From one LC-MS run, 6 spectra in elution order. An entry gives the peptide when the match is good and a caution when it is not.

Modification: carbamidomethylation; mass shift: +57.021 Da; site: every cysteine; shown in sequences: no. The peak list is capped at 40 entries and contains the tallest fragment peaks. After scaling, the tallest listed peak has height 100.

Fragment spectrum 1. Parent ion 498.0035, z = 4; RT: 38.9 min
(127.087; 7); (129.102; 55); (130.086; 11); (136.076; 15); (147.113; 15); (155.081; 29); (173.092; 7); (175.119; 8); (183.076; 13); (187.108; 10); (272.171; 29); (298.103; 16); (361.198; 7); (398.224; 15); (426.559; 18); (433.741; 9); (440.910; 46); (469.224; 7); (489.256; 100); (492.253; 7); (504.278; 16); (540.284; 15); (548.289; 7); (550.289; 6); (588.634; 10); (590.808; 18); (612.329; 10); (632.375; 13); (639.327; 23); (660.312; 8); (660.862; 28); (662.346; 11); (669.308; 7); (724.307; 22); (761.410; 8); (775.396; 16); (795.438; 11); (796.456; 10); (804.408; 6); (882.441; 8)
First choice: ATAD(-18.01)VNDPKYKEDQATLK
Estimated confidence: 50%
Not ruled out: AT(-18.01)ADVNDPKYKEDQATLK - 30%
These differ only in where the modification sits.
Observed mass: 1987.985 Da
Labelled peaks (top candidate): 129.102 (y1-H2O), 130.086 (y1-NH3), 136.076 (Y immonium), 147.113 (y1), 155.081 (b2-H2O), 173.092 (b2), 440.910 (y11+++), 548.289 (y9++), 550.289 (y14+++), 612.329 (y10++), 660.862 (y11++), 775.396 (y13++), 804.408 (y7)

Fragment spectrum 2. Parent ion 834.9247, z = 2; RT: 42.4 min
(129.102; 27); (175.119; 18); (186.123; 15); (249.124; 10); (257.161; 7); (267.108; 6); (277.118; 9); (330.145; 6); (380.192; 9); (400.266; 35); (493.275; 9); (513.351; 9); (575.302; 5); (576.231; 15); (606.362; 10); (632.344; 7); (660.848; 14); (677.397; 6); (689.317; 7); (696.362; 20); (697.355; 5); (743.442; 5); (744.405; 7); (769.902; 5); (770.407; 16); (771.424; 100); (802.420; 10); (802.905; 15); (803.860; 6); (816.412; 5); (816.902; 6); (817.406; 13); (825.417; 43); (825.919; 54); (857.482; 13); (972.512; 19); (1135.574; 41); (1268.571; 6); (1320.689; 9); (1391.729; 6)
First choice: EFAGKYDNTEIPKR picked at isotope +1
Estimated confidence: 99%
Not ruled out: nothing close
Observed mass: 1667.835 Da (M+1 peak)
Labelled peaks: 175.119 (y1), 186.123 (internal GK), 249.124 (a2), 257.161 (internal AGK), 277.118 (b2), 330.145 (b3-H2O), 400.266 (y3), 513.351 (y4), 632.344 (y10++), 660.848 (y11++), 696.362 (y12++), 743.442 (y6), 769.902 (y13++), 770.407 (y13++ isotope), 825.417 (precursor-H2O++), 825.919 (precursor-H2O++ isotope), 857.482 (y7), 972.512 (y8), 1135.574 (y9), 1268.571 (b11), 1320.689 (y11), 1391.729 (y12)

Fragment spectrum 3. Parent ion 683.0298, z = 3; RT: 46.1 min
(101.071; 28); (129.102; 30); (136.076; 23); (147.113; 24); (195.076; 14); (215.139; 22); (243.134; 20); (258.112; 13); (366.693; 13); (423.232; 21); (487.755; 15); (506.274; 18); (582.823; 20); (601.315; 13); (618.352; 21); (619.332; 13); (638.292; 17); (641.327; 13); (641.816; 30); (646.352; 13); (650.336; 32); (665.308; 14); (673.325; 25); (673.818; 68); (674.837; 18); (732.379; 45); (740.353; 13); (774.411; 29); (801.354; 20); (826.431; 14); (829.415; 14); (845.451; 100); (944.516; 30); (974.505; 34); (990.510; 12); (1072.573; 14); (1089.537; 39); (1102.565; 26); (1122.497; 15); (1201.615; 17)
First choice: YRQVNALEQVAQEQNKK picked at isotope +1
Estimated confidence: 99%
Not ruled out: nothing close
Observed mass: 2046.068 Da (M+1 peak)
Labelled peaks: 101.071 (Q immonium), 129.102 (y1-H2O), 136.076 (Y immonium), 147.113 (y1), 215.139 (internal LE-CO), 243.134 (internal LE), 366.693 (b6++), 423.232 (b7++), 487.755 (b8++), 601.315 (b10++), 646.352 (y5), 732.379 (b6), 774.411 (y6), 829.415 (b14++), 845.451 (b7), 944.516 (y8), 974.505 (b8), 1072.573 (y9), 1102.565 (b9), 1201.615 (b10)

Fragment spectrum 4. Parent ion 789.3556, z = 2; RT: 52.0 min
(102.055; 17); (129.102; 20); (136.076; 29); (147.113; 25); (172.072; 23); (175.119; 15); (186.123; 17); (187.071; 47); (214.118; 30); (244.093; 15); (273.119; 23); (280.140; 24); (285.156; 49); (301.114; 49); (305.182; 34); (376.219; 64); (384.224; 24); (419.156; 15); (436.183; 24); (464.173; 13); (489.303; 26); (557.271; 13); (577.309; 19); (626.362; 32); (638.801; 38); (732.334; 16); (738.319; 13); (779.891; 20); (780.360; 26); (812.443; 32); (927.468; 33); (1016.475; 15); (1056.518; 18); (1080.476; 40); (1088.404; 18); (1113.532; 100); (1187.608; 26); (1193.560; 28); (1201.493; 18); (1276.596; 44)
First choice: GGGEYGEDWHIAGTK picked at isotope +1
Estimated confidence: 99%
Not ruled out: nothing close
Observed mass: 1576.697 Da (M+1 peak)
Labelled peaks: 102.055 (E immonium), 129.102 (y1-H2O), 136.076 (Y immonium), 147.113 (y1), 172.072 (b3), 187.071 (internal GE), 244.093 (internal GGE), 273.119 (a4), 301.114 (b4), 305.182 (y3), 376.219 (y4), 436.183 (a5), 464.173 (b5), 489.303 (y5), 557.271 (y10++), 626.362 (y6), 638.801 (y11++), 812.443 (y7), 927.468 (y8), 1056.518 (y9), 1088.404 (b10), 1113.532 (y10), 1201.493 (b11), 1276.596 (y11)

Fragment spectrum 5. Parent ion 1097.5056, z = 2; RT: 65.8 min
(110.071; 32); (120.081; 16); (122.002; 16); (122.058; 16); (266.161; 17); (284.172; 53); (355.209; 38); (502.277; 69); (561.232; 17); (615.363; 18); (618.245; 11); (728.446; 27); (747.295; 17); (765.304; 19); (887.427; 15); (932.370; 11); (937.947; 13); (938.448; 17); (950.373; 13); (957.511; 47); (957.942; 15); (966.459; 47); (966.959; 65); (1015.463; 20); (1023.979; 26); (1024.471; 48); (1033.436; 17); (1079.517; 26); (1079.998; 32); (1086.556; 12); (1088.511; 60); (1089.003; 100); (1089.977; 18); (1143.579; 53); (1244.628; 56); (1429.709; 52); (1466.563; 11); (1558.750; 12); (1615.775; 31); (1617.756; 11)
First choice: FN(+0.98)GTGTGEGQTGEGGDLIFAHK
Estimated confidence: 98%
Not ruled out: nothing close
Observed mass: 2192.997 Da
Labelled peaks: 110.071 (H immonium), 120.081 (F immonium), 266.161 (y2-H2O), 284.172 (y2), 355.209 (y3), 502.277 (y4), 561.232 (b6-H2O), 615.363 (y5), 728.446 (y6), 747.295 (b8-H2O), 765.304 (b8), 887.427 (y18++), 932.370 (b10-H2O), 937.947 (y19++), 938.448 (y19++ isotope), 957.511 (y9), 957.942 (y20-NH3++), 966.459 (y20++), 966.959 (y20++ isotope), 1023.979 (y21++), 1086.556 (y10), 1088.511 (precursor-H2O++), 1089.003 (precursor-NH3++), 1143.579 (y11), 1244.628 (y12), 1429.709 (y14), 1466.563 (b16), 1558.750 (y15), 1615.775 (y16)

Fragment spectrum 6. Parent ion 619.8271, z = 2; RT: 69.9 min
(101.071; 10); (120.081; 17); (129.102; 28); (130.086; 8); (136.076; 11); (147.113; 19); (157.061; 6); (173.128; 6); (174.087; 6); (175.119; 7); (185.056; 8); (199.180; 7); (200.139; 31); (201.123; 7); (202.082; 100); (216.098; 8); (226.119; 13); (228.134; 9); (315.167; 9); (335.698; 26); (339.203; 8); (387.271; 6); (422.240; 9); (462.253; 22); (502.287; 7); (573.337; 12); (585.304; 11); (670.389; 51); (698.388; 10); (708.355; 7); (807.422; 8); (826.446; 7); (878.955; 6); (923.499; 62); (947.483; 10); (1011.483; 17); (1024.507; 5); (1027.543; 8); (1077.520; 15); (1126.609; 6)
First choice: SNLPQLYFQK picked at isotope +1
Estimated confidence: 90%
Not ruled out: nothing close
Observed mass: 1237.640 Da (M+1 peak)
Labelled peaks: 101.071 (Q immonium), 120.081 (F immonium), 129.102 (y1-H2O), 130.086 (y1-NH3), 136.076 (Y immonium), 147.113 (y1), 174.087 (a2), 185.056 (b2-NH3), 200.139 (internal NL-CO), 202.082 (b2), 226.119 (internal PQ), 228.134 (internal NL), 315.167 (b3), 339.203 (internal LPQ), 422.240 (y3), 462.253 (y7++), 585.304 (y4), 698.388 (y5), 826.446 (y6), 923.499 (y7)

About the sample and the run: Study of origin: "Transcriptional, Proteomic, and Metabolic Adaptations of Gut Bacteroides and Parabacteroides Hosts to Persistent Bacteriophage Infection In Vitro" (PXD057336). enzyme=trypsin. The fragmentation method was HCD, and the measurements were made on Orbitrap Exploris 480.